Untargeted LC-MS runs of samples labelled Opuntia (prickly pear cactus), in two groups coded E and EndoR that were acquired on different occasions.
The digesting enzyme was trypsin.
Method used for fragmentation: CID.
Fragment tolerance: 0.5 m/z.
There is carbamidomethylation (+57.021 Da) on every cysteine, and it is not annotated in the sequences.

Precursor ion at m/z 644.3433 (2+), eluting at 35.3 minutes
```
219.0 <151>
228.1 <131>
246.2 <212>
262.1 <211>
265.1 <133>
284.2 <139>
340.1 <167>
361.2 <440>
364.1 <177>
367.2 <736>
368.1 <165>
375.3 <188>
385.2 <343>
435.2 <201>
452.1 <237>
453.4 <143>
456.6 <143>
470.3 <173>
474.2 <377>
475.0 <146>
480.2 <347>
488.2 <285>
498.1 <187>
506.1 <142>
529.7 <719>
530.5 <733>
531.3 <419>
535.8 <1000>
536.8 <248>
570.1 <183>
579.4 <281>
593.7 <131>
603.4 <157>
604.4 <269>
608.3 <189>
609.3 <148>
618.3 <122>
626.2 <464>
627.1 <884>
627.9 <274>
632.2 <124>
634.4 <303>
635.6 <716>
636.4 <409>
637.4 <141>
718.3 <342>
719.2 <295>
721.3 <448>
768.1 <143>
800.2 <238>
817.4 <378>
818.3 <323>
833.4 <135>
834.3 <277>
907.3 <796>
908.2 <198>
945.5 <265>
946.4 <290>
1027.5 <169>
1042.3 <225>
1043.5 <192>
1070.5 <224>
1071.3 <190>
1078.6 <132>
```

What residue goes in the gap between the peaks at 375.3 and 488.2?
The gap is 112.9, which matches leucine or isoleucine (L/I), residue mass 113.1.

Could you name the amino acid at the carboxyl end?
Lysine [K].

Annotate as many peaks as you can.
246.2  y2
375.3  y3
488.2  y4
603.4  y5
718.3  y6
817.4  y7
945.5  y8
529.7  y9 2+
800.2  b7
1042.3  b9
228.1  y2-H2O
470.3  y4-H2O
635.6  parent-H2O 2+

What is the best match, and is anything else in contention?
{"NDIKVDDLEVK": 0.99}

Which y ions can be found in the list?
y2, y3, y4, y5, y6, y7, y8 and y9.

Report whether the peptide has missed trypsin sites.
1 found, after K4.

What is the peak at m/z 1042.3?
Assignment for m/z 1042.3: b9, i.e. the first 9 residues (NDIKVDDLE), charge 1+.